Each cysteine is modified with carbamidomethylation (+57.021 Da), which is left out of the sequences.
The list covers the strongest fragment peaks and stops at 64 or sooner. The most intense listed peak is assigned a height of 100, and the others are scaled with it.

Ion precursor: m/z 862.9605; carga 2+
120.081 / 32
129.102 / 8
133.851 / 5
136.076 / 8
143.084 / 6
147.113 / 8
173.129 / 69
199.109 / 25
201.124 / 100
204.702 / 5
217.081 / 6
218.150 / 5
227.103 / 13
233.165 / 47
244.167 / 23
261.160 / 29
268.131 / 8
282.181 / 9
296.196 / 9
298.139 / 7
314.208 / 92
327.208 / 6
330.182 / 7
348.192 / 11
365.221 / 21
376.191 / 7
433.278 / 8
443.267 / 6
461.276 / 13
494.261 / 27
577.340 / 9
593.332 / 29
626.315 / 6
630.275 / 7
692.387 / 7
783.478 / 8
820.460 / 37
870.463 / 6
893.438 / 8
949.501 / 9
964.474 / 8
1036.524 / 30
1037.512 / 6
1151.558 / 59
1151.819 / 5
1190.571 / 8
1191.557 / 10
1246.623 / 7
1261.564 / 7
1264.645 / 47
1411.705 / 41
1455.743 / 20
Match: SLLFLDSEGAVVEFAK - confident, 99%
PTMs: none
Calculated monoisotopic mass: 1723.9033 Da
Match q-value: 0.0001
Measured neutral mass: 1723.906 Da
Residues the ladder does not order: S1-L2, G9-V11
Interpreted peaks:
120.081 immonium F
129.102 y1-H2O
147.113 y1
173.129 a2
201.124 b2
217.081 internal-SE
218.150 y2
233.165 internal-LF-CO
261.160 internal-LF
296.196 b3-H2O
314.208 b3
348.192 y3-NH3
365.221 y3
443.267 b4-H2O
461.276 b4
494.261 y4
593.332 y5
820.460 y8
949.501 y9
1036.524 y10
1151.558 y11
1246.623 y12-H2O
1264.645 y12
1411.705 y13

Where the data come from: This one is from Verticillium dahliae JR2. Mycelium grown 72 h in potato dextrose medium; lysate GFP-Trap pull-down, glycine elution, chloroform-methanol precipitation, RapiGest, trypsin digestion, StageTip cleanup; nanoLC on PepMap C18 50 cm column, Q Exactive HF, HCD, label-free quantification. Conditions of this sample: strain: JR2; material: mycelium; medium: potato dextrose medium; time: 72 h growth; extract: GFP-Trap affinity pull-down. The digesting enzyme was trypsin. MS used: Q Exactive HF. Where isotope peaks gave a fragment's charge, it was converted to its singly charged m/z.